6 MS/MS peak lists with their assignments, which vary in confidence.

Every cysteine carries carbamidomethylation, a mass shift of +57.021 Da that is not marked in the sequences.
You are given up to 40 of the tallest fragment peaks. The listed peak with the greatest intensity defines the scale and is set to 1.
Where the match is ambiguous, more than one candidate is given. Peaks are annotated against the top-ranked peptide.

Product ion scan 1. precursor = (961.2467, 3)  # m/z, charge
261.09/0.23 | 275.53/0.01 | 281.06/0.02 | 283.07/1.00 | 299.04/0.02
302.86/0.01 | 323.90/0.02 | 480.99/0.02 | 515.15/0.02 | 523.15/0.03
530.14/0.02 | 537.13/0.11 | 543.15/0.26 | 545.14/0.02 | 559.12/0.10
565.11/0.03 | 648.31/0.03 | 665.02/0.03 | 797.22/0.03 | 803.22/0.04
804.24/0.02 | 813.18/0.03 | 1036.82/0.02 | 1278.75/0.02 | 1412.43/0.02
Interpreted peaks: nothing assigned
Best hit: none found

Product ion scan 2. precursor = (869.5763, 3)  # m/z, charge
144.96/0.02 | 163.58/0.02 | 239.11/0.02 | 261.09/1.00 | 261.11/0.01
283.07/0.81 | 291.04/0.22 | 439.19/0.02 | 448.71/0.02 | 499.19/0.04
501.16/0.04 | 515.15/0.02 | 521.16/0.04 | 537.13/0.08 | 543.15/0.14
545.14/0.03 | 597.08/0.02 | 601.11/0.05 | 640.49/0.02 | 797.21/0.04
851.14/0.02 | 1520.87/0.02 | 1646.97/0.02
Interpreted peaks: nothing assigned
Best hit: unknown

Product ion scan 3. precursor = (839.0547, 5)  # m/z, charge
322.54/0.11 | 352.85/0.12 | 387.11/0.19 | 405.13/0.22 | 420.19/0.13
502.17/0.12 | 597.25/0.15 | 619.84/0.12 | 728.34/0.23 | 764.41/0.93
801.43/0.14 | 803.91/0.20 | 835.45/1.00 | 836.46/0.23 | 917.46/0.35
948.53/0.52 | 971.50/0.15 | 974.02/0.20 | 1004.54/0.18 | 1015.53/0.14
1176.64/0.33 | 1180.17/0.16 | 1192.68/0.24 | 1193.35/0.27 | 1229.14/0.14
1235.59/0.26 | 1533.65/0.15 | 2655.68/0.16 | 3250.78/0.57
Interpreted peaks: 764.41 (y7) | 835.45 (y8 +A) | 948.53 (y9 +I) | 1176.64 (y11 +EV) | 803.91 (y15++) | 917.46 (y17++ +NI) | 974.02 (y18++ +L) | 1235.59 (b11) | 1229.14 (y23-NH3++)
Best hit: GDLPFKDIEGYLIKKPTVTELNIDDTVEVIAGPFKGMK
Chance of being right: 0.60

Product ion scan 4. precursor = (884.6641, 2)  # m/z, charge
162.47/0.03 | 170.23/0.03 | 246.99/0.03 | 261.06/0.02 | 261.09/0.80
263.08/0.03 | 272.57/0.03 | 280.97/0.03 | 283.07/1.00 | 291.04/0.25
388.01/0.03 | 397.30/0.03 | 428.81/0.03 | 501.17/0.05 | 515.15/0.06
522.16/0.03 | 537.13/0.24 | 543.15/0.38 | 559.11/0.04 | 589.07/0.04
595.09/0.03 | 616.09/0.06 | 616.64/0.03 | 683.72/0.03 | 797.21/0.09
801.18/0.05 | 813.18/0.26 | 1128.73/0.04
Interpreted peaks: nothing assigned
Best hit: no confident match

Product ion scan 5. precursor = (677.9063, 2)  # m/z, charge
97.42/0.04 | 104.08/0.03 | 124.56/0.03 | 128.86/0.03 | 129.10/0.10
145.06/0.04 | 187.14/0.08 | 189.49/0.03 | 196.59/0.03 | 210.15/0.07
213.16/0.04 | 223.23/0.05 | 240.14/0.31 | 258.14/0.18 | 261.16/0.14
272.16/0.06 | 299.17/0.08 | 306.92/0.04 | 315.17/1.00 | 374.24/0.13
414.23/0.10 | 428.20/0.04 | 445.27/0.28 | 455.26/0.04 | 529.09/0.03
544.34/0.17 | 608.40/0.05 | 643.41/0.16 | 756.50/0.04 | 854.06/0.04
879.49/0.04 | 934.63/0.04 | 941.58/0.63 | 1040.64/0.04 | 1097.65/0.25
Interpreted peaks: nothing assigned
Best hit: KPDIKIIGVESR
Chance of being right: 0.50

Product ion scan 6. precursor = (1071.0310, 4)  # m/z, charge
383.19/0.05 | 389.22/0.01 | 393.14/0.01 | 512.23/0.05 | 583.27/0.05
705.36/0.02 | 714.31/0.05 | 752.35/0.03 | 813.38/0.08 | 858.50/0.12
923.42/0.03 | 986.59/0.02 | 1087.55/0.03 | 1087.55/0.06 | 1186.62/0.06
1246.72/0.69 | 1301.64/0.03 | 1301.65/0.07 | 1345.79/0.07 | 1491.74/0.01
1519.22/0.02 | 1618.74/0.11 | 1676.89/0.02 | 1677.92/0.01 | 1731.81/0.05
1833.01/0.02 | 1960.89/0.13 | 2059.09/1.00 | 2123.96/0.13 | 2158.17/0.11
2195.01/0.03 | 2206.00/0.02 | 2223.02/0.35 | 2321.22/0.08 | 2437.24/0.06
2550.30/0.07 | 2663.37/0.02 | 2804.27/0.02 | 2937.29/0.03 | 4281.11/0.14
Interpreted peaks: 858.50 (y8) | 986.59 (y9 +K) | 1246.72 (y11 +PY) | 1345.79 (y12 +V) | 1676.89 (y15 +EAM) | 1833.01 (y17 +GV) | 2059.09 (y19 +PE) | 2158.17 (y20 +V) | 2321.22 (y21 +Y) | 2550.30 (y23 +ND) | 2663.37 (y24 +L) | 705.36 (b5) | 1087.55 (b9) | 1186.62 (b10 +V) | 1301.65 (b11 +D) | 752.35 (b13++ +SD) | 1618.74 (b14 +D) | 1731.81 (b15 +L) | 923.42 (b16++ +N) | 1960.89 (b17 +D) | 2123.96 (b18 +Y) | 2223.02 (b19 +V) | 2206.00 (b19-NH3) | 4281.11 (prec) | 383.19 (internal-GPEV) | 389.22 (internal-PYK) | 393.14 (internal-NDY) | 512.23 (internal-PEGVE) | 583.27 (internal-PEGVEA)
Best hit: KYRQEGPEVVDSDDLNDYVPEGVEAMVPYKGSVVEIVR
Chance of being right: 0.90

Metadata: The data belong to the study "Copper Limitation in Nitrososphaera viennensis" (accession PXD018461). This one is from Nitrososphaera viennensis EN76. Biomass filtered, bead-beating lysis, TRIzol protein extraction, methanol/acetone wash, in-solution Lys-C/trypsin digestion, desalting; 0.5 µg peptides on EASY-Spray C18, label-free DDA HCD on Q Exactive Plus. The proteins underwent trypsin digestion. Data were collected on Q Exactive Plus. Processing: isotope clusters collapsed and converted to charge 1; other peaks left as measured.